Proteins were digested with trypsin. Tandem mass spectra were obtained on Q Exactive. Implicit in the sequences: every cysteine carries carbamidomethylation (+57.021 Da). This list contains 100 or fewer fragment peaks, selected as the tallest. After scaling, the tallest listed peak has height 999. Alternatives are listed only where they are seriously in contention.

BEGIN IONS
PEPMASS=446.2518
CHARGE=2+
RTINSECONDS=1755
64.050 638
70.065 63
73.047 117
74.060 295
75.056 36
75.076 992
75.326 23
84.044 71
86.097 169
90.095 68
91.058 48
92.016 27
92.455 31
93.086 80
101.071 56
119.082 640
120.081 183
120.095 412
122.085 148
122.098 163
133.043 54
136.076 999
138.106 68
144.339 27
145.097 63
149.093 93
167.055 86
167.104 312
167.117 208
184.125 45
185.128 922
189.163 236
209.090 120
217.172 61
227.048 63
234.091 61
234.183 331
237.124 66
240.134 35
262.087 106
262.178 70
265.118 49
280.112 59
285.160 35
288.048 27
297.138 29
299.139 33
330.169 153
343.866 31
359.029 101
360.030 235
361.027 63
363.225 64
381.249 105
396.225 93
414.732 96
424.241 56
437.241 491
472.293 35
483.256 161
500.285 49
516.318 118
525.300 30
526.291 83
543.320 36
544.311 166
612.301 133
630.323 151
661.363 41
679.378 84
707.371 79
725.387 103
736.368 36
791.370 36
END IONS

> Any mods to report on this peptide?
Yes. What should be reported: a heavy SILAC label on R7.

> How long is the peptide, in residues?
7 amino acid residues.

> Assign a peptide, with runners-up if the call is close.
{"ALVPYYR(+10)": "85%"}

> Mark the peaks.
imm(Y) 136.08 | b2 185.13 | prec-H2O++ 437.24 | b2-H2O 167.12 | imm(L/I) 86.10 | b5 544.31 | a5 516.32 | b4 381.25 | a6 679.38 | b6 707.37 | imm(P) 70.07

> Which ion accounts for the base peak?
m/z 136.076: imm(Y), the immonium ion of tyrosine.

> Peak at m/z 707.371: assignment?
m/z 707.371 is assigned as b6, that is, the first 6 residues (ALVPYY), charge 1+.